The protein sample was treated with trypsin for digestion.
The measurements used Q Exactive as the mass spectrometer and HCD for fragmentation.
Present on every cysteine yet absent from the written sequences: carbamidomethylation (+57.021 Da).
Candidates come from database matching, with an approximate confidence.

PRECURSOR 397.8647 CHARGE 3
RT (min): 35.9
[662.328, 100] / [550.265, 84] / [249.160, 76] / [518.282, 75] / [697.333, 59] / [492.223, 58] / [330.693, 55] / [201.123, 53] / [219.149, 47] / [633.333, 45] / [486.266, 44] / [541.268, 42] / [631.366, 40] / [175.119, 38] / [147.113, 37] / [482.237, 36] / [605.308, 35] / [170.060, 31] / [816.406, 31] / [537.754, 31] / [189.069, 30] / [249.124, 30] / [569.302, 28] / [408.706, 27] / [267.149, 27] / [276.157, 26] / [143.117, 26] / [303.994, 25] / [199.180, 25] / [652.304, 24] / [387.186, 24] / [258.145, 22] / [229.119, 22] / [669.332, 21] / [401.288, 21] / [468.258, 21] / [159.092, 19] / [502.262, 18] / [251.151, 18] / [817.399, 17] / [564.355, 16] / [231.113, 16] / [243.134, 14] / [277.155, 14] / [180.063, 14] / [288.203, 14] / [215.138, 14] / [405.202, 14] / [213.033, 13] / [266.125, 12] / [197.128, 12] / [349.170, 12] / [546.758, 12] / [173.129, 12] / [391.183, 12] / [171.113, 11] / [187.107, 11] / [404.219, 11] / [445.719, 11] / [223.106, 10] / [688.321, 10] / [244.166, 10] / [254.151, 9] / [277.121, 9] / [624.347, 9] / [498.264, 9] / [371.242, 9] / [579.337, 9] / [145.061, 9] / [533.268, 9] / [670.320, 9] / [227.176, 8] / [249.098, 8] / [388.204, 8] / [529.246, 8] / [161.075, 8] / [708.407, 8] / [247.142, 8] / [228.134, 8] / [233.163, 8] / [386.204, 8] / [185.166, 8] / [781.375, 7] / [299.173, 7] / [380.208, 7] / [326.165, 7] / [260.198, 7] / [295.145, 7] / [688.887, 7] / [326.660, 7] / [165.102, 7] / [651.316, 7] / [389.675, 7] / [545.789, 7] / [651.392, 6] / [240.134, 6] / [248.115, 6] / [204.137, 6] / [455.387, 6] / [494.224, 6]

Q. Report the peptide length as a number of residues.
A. 9 residues in total.

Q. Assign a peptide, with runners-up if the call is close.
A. VEFFQHQEK (99%)

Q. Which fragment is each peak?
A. y1 = 147.113 | a2 = 201.123 | b2 = 229.119 | y2-H2O = 258.145 | y2 = 276.157 | y5-H2O(2+) = 326.165 | y5-NH3(2+) = 326.660 | y3-H2O = 386.204 | y3-NH3 = 387.186 | y3 = 404.219 | y6(2+) = 408.706 | y7(2+) = 482.237 | y8-H2O(2+) = 537.754 | y4 = 541.268 | y8(2+) = 546.758 | b5 = 651.316 | y5-NH3 = 652.304 | y5 = 669.332 | y6 = 816.406

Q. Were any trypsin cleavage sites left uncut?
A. It has none.